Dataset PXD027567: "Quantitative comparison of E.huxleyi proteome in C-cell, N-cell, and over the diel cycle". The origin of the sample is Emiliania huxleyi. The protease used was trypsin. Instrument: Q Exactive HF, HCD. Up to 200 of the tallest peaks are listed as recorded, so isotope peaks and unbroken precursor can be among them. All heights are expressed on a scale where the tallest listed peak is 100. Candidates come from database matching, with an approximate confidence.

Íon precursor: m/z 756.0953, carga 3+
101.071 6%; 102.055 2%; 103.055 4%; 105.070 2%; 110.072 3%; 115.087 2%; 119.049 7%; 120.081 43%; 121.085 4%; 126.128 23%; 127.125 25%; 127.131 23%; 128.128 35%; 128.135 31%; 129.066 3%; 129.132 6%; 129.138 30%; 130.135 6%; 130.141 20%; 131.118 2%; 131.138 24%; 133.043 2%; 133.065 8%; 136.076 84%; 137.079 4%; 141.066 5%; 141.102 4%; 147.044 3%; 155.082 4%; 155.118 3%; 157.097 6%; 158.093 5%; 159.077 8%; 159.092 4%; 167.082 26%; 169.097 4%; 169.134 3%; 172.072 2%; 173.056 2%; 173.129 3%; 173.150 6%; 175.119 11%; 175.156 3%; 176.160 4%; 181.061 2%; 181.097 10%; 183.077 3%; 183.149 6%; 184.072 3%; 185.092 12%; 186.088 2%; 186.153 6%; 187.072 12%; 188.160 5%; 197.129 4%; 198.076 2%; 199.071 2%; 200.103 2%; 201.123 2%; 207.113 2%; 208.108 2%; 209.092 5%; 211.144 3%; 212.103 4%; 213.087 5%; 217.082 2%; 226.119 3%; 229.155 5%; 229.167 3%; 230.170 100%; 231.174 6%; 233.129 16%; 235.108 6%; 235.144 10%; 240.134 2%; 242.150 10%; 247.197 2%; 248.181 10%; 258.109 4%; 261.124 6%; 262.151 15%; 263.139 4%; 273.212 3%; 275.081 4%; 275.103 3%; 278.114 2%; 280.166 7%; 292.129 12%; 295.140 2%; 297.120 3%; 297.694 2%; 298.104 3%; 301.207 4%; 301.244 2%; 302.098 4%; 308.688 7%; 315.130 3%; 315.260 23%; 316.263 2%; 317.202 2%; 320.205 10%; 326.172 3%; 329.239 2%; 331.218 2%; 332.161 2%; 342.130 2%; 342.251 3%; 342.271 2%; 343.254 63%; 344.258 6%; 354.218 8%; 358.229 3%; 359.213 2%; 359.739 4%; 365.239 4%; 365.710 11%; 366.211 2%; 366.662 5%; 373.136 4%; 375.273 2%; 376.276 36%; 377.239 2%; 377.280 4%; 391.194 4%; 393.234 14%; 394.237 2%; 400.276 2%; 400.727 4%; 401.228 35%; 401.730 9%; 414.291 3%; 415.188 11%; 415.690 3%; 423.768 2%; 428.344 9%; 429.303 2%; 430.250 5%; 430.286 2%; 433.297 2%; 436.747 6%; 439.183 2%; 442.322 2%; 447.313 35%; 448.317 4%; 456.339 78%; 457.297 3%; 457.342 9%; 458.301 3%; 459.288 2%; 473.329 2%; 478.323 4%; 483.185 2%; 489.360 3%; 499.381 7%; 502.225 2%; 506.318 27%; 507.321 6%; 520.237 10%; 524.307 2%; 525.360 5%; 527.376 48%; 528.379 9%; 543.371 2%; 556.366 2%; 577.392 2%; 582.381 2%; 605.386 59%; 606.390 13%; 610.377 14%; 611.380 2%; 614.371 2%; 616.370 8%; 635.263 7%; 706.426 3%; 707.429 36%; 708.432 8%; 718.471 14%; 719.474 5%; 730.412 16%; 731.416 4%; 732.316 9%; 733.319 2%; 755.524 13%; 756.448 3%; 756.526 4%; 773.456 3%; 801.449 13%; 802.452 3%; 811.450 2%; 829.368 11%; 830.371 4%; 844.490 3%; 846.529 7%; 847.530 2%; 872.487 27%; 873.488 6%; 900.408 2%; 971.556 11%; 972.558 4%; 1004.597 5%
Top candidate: [TMT6plex]-LIC[Carbamidomethyl]NAAVYQPSLPYAK[TMT6plex] [confident, 99%]
Modifications: a TMT 6/10/11-plex tag on the N-terminus, carbamidomethylation on C3 and a TMT 6/10/11-plex tag on K16 | Elemental formula: C99[13C]8H170N22[15N]2O27S | Monoisotopic mass: 2265.2597 Da | Precursor mass error: +1.9 ppm | Intensity explained: 49% | Cleavages seen: 12 of 15 | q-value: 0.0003 | Neutral mass: 2265.264 Da | Order not shown by the fragments: Y8-Q9, P10-L12
Explained peaks: 230.170 whole tag, 136.076 immonium Y, 456.339 b2, 343.254 b1, 376.276 y1, 707.429 y4, 128.128 tag reporter, 447.313 y2, 128.135 tag reporter, 129.138 tag reporter, 872.487 b6, 127.125 tag reporter, 131.138 tag reporter, 126.128 tag reporter, 127.131 tag reporter, 315.260 a1, 130.141 tag reporter, 730.412 b4, 610.377 y3, 801.449 b5, 971.556 b7, 242.150 internal-AAV, 457.342 b2 13C, 428.344 a2, 354.218 y4^2, 708.432 y4 13C, 616.370 b3, 130.135 tag reporter, 129.132 tag reporter, 873.488 b6 13C, 344.258 b1 13C, 231.174 whole tag 13C, 101.071 immonium Q, 1004.597 y7, 377.280 y1 13C, 137.079 immonium Y 13C, 448.317 y2 13C, 731.416 b4 13C, 972.558 b7 13C, 802.452 b5 13C, 773.456 a5, 844.490 a6, 133.043 immonium C(cam), 332.161 internal-PYA, 430.286 y2-NH3, 611.380 y3 13C, 316.263 a1 13C, 429.303 y2-H2O
Further peaks fit a co-eluting peptide: [TMT6plex]-YIVLQADADFAPPDEESR/3 at m/z 755.71, with 175.119 y1, 262.151 y2, 391.194 y3, 506.318 b2, 520.237 y4, 605.386 b3, 635.263 y5, 718.471 b4, 732.316 y6, 829.368 y7, 846.529 b5, 900.408 y8